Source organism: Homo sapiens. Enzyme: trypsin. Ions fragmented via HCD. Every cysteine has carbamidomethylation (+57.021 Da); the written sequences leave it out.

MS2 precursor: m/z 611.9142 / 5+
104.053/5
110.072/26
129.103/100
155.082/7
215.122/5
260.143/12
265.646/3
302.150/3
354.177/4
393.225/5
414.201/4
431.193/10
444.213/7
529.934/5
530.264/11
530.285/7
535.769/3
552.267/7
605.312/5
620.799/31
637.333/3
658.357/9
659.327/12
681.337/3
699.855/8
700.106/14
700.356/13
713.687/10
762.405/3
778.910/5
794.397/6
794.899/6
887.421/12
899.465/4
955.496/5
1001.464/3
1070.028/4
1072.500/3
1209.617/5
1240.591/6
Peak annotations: 620.80 is y11^2+; 110.07 is H immonium; 659.33 is y5; 260.14 is b2; 887.42 is y7; 530.26 is internal PGFEV; 713.69 is y19^3+; 431.19 is internal PGFE; 658.36 is internal PGFEVK; 444.21 is y7^2+; 155.08 is internal PG; 530.29 is y4; 552.27 is internal PPELD; 794.90 is y14^2+ isotope; 1240.59 is y11; 794.40 is y14^2+; 529.93 is y14^3+; 104.05 is M immonium; 393.23 is y3; 414.20 is y11^3+; 1070.03 is y19^2+; 354.18 is internal PAAN; 302.15 is internal PGF; 1072.50 is y9; 1001.46 is y8; 265.65 is y4^2+; 681.34 is y18^3+
What it could be: {"MKPGFEVKPPELDPLHPAANPMEHFAR": 0.90}
Modifications: none
Elemental formula: C139H211N37O37S2
Cleavages seen: 11 of 26
Source protein: Arginine-glutamic acid dipeptide repeats protein (RERE, Q9P2R6)
Measured neutral mass: 3054.535 Da
Order taken from the database: M1-K2, P3-K8, P10-D13, P14-H16, P17-A18, P21-M22, F25-R27